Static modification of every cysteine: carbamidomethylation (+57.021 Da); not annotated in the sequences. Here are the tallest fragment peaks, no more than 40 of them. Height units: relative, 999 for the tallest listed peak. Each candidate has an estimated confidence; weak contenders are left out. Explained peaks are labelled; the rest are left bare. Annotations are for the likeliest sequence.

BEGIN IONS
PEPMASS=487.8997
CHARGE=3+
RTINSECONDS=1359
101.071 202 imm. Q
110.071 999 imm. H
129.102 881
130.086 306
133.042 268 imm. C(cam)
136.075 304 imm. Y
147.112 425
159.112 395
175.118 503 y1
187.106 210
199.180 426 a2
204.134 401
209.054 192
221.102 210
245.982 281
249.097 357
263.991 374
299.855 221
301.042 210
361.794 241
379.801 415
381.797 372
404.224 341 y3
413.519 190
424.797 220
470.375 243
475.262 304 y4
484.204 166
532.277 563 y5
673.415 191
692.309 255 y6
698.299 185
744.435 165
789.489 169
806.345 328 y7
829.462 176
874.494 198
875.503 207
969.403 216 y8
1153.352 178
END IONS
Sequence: LLEHYNCGAQTR (99%)
Mods: only the fixed ones
Molecular formula: C61H96N20O20S
Precursor error: -3.9 ppm
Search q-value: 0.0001
Taxon: Nitrospira moscoviensis
Neutral mass: 1460.677 Da
Stretches of unproven order: L1-H4, Q10-T11

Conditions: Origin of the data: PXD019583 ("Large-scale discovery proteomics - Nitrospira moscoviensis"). The sample analysed here came from Nitrospira moscoviensis. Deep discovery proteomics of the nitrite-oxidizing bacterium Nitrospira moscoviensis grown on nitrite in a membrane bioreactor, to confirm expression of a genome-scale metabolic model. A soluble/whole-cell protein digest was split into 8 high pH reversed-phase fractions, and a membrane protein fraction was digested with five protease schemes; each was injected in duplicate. The sample: run type: fraction series; strain: M-1; genome: NZ_CP011801.1; material: cells; medium: NOB mineral salts medium with nitrite; setting: membrane bioreactor, steady state; extract: soluble protein fraction, high pH reversed-phase fractionated; fraction: high pH fraction 4. Digestion was done with trypsin. Source instrument: Q Exactive.